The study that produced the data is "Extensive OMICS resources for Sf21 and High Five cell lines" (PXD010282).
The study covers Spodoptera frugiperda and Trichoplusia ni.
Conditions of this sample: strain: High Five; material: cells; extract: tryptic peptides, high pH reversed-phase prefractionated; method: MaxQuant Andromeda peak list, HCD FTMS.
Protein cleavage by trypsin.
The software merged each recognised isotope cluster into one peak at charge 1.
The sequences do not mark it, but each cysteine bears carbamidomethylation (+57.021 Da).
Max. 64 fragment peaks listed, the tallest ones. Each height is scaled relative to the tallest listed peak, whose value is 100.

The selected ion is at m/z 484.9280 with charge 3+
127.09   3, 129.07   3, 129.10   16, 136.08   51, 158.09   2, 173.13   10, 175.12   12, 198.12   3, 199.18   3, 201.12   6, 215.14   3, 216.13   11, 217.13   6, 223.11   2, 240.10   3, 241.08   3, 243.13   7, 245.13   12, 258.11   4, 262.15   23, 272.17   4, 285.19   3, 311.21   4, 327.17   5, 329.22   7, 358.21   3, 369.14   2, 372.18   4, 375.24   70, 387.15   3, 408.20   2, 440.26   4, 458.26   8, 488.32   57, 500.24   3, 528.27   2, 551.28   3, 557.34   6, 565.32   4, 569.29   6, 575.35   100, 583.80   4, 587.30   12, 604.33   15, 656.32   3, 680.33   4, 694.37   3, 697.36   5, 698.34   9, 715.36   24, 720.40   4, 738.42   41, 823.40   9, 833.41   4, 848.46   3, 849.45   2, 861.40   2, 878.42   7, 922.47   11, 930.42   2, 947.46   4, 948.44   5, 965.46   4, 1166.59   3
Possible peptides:
  SKIEEQYSLLSR (0.98)
Monoisotopic mass: 1451.7620 Da
Precursor error: +0.1 ppm
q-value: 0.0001
Order not fixed by the main ion series: S1-K2
Ions assigned:
y5 575.35
y3 375.24
y4 488.32
Y immonium 136.08
y6 738.42
b6 715.36
y2 262.15
b5 587.30
y1 175.12
y2-NH3 245.13
b2 216.13
SL-CO internal 173.13
b4 458.26
b7 878.42
IE internal 243.13
b3 329.22
y5-H2O 557.34
b5-H2O 569.29
SL internal 201.12
b6-H2O 697.36
b8-NH3 948.44
IEE internal 372.18
b3-H2O 311.21
EQ internal 258.11
y6-H2O 720.40
b8 965.46
y3-NH3 358.21
EEQ internal 387.15
y7-H2O 848.46
b2-H2O 198.12
IE-CO internal 215.14
EQ-H2O internal 240.10
IEEQ internal 500.24
b7-NH3 861.40
y7-NH3 849.45
EEQ-H2O internal 369.14
y1-NH3 158.09